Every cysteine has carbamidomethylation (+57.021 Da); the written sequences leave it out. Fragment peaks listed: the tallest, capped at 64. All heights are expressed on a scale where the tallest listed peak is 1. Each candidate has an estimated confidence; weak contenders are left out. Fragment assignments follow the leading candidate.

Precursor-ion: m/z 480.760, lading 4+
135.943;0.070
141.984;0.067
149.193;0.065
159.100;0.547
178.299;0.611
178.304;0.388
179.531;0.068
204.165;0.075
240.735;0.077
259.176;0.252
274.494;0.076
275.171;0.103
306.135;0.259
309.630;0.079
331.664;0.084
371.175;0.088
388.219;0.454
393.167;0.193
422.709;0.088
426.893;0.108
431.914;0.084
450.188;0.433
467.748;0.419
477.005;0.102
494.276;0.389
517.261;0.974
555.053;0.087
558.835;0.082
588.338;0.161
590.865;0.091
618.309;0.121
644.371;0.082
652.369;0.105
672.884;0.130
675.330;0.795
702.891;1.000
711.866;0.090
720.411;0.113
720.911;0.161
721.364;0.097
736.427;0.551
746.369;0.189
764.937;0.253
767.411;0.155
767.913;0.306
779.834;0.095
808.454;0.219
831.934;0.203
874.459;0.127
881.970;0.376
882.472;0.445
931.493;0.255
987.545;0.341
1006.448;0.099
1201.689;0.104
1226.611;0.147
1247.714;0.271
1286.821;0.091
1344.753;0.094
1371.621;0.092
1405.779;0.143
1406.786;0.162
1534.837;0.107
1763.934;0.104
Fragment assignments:
- z1, 159.100
- z2, 306.135
- z3, 393.167
- z4, 450.188
- z9^2, 467.748
- z11^2, 588.338
- z13^2, 652.369
- z14^2, 702.891
- z15^2, 767.411
- z16^2, 831.934
- c2, 259.176
- c3, 388.219
- c4, 517.261
- c5, 618.309
- c6, 675.330
- c7, 746.369
- c8, 874.459
- c9, 987.545
- c9^2, 494.276
- c14^2, 736.427
- c15^2, 764.937
- c16^2, 808.454
- c17^2, 881.970
- z12+H, 1247.714
- z14+H, 1405.779
- c17^2 M+1, 882.472
- z14+H M+1, 1406.786
Top candidate: LQEETGAKISVLGKGSM[Oxidation]R
Probability: 99%
Not ruled out: none
Modifications: oxidation on M17
Chemical formula: C80H142N24O28S
Calculated monoisotopic mass: 1919.0146 Da
Share of listed intensity explained: 67%
Backbone bonds with an ion: 12 of 17
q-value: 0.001

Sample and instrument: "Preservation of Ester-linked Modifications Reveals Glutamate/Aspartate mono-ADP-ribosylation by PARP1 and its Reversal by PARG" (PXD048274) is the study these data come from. Material from Homo sapiens was analysed. The study develops sample preparation that preserves labile ester-linked modifications to detect aspartate/glutamate mono-ADP-ribosylation by PARP1 and its removal by PARG. These runs are mono-ADP-ribose peptide enrichments (AbD43647 antibody) from H2O2-treated HPF1 knockout U2OS cells, prepared as whole cell lysate or nuclear soluble fraction and acquired with HCD- or ETD-based methods. Recorded for this sample: strain: U2OS; material: cells; genotype: HPF1 knockout; treatment: hydrogen peroxide; dose: 2 mM; time: 10 min; extract: whole cell lysate, mono-ADP-ribose peptide enrichment. The digestion used trypsin. Fragmentation by ETD; spectra measured on Orbitrap Fusion Lumos.